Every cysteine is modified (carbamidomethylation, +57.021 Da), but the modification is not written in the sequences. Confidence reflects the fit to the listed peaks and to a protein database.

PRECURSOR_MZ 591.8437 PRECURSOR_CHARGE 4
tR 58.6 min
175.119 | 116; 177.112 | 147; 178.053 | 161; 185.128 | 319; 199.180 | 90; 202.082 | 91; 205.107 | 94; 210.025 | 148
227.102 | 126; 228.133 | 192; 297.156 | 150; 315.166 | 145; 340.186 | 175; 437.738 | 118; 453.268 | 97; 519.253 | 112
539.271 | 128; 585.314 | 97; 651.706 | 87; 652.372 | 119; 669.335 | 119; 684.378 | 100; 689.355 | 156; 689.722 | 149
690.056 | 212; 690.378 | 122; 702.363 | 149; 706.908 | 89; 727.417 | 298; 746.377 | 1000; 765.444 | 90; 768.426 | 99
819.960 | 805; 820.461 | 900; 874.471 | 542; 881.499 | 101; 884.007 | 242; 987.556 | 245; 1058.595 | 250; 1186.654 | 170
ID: AILNSVKPELLQALKGGLTNER
Probability: 99%
Elemental formula: C104H182N30O32
Theoretical neutral mass: 2363.3536 Da
Error: -3.4 ppm
Bonds covered: 14 of 21
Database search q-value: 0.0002
Organism: Arabidopsis thaliana
Precursor neutral mass: 2363.346 Da
Assignments: 175.119 y1; 519.253 y4; 689.355 y6; 746.377 y7; 874.471 y8; 437.738 y8++; 987.556 y9; 1058.595 y10; 1186.654 y11; 706.908 y13++; 819.960 y15++; 884.007 y16++; 651.706 y18+++; 689.722 y19+++; 727.417 y20+++; 185.128 b2; 585.314 y11-NH3++; 202.082 int NS; 227.102 int PE; 228.133 int LN; 297.156 int LNS-H2O; 315.166 int LNS; 340.186 int PEL; 453.268 int PELL; 690.056 y19+++ isotope; 820.461 y15++ isotope

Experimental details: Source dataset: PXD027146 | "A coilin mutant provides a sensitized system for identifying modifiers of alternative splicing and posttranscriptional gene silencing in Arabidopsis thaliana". Organism: Arabidopsis thaliana. Sample conditions: strain: Col-0; material: seedlings; time: 2 weeks old. Protease used: trypsin. Instrument used: Q Exactive. Fragmentation used: HCD.